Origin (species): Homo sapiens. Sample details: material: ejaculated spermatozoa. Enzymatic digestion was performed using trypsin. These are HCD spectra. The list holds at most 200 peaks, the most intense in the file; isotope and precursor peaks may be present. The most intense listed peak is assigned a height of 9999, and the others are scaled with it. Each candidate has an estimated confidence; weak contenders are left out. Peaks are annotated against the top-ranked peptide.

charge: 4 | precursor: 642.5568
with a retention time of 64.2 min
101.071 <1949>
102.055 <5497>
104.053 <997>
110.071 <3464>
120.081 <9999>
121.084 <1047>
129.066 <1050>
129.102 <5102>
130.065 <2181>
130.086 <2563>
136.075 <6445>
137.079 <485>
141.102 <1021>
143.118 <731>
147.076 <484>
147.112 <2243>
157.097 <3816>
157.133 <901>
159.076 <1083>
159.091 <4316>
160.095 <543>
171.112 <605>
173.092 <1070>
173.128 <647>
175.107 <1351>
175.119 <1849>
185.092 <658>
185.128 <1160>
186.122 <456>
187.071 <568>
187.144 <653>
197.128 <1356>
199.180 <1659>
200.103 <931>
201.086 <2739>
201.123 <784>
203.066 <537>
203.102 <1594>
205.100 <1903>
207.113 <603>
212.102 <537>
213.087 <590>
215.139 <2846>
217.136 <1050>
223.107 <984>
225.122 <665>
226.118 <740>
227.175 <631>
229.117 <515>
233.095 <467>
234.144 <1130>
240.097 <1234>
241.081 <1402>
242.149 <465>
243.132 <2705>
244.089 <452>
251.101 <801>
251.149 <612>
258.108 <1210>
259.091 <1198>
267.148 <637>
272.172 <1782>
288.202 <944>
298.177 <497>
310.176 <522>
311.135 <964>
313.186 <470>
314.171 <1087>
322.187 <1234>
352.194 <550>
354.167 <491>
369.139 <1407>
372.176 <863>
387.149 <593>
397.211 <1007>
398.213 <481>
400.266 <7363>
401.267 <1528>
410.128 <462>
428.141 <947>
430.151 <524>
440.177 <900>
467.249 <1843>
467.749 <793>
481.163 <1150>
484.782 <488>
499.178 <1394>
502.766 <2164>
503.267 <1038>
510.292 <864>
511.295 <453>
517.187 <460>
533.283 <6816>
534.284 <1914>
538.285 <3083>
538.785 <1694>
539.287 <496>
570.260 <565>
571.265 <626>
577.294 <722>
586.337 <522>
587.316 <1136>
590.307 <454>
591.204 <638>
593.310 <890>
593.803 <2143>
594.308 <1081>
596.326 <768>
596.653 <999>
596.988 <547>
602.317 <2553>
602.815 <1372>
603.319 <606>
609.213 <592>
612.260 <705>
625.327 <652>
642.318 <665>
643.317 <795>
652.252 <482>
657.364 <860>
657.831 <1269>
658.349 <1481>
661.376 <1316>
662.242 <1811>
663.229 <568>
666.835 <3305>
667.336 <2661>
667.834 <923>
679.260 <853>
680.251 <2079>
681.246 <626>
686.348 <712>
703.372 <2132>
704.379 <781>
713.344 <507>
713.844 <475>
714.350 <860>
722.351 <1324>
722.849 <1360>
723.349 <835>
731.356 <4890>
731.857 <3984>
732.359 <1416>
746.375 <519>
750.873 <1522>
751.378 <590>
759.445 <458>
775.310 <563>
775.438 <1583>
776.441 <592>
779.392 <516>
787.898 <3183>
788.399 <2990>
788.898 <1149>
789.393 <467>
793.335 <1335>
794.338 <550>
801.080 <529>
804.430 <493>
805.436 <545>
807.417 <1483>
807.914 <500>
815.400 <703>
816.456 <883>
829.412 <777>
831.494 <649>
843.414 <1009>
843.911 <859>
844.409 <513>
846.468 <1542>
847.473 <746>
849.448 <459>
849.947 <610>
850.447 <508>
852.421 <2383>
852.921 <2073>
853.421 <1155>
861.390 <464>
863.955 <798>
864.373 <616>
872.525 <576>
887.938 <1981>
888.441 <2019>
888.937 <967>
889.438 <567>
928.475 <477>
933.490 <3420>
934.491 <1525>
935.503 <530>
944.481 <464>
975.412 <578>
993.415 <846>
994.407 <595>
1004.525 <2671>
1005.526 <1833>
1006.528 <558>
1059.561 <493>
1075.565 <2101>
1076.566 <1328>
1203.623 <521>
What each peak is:
- y1+ +R, 175.119
- y2+ +F, 322.187
- y4+ +PN, 533.283
- y4++, 267.148
- y5+ +K, 661.376
- y8+ +SAN, 933.490
- y8++, 467.249
- y9+ +A, 1004.525
- y9++, 502.766
- y10+ +A, 1075.565
- y10++, 538.285
- y11+ +Q, 1203.623
- y11++, 602.317
- y12++ +E, 666.835
- y13++ +E, 731.356
- y14++ +L, 787.898
- y15++ +E, 852.421
- y16++ +A, 887.938
- y17++ +L, 944.481
- b2+ +YS, 251.101
- b6+, 609.213
- b7+ +A, 680.251
- b8+ +L, 793.335
- b9+ +A, 864.373
- b10+ +E, 993.415
- y11-H2O++, 593.310
- y11-NH3++, 593.803
- y12-H2O++, 657.831
- y13-H2O++, 722.351
- y13-NH3++, 722.849
- y14-NH3++, 779.392
- y15-H2O++, 843.414
- b2-H2O+, 233.095
- b6-H2O+, 591.204
- b7-H2O+, 662.242
- b7-NH3+, 663.229
- b10-H2O+, 975.412
- a2+, 223.107
- a7+, 652.252
- int(GA), 129.066
- int(AL-CO), 157.133
- int(AS), 159.076
- int(AE-CO), 173.092
- int(AL), 185.128
- int(QA), 200.103
- int(AE), 201.086
- int(SN[+0.9840]), 203.066
- int(PN), 212.102
- int(EL-CO), 215.139
- int(EL-H2O), 225.122
- int(EQ-H2O), 240.097
- int(EE-H2O), 241.081
- int(EL), 243.132
- int(EQ), 258.108
- int(EE), 259.091
- int(GAAL), 313.186
- int(LAE), 314.171
- int(ELE-H2O), 354.167
- int(EEQ-H2O), 369.139
- int(ELE), 372.176
- int(EEQ), 387.149
- immonium Q, 101.071
- immonium E, 102.055
- immonium F, 120.081
- immonium Y, 136.075
- immonium F isotope, 121.084
- immonium Y isotope, 137.079
- y8++ isotope, 467.749
- y9++ isotope, 503.267
- y4+ isotope, 534.284
- y10++ isotope, 538.785
- y10++ 2nd isotope, 539.287
- y11-NH3++ isotope, 594.308
- y11++ isotope, 602.815
- y11++ 2nd isotope, 603.319
- y12++ isotope, 667.336
- y12++ 2nd isotope, 667.834
- y13-NH3++ isotope, 723.349
- y13++ isotope, 731.857
- y13++ 2nd isotope, 732.359
- y14++ isotope, 788.399
- y14++ 2nd isotope, 788.898
- y14++ 3rd isotope, 789.393
- b8+ isotope, 794.338
- y15-H2O++ isotope, 843.911
- y15-H2O++ 2nd isotope, 844.409
- y15++ isotope, 852.921
- y15++ 2nd isotope, 853.421
- y16++ isotope, 888.441
- y16++ 2nd isotope, 888.937
- y16++ 3rd isotope, 889.438
- y8+ isotope, 934.491
- y8+ 2nd isotope, 935.503
- y9+ isotope, 1005.526
- y9+ 2nd isotope, 1006.528
- y10+ isotope, 1076.566
Candidate: YSN[+0.9840]DGAALAELEEQAASANKPNFR, probability 99%
Calculated mass: 2566.1936 Da | Precursor error: +1.8 ppm | Backbone bonds with an ion: 16 of 23 | Neutral mass: 2566.198 Da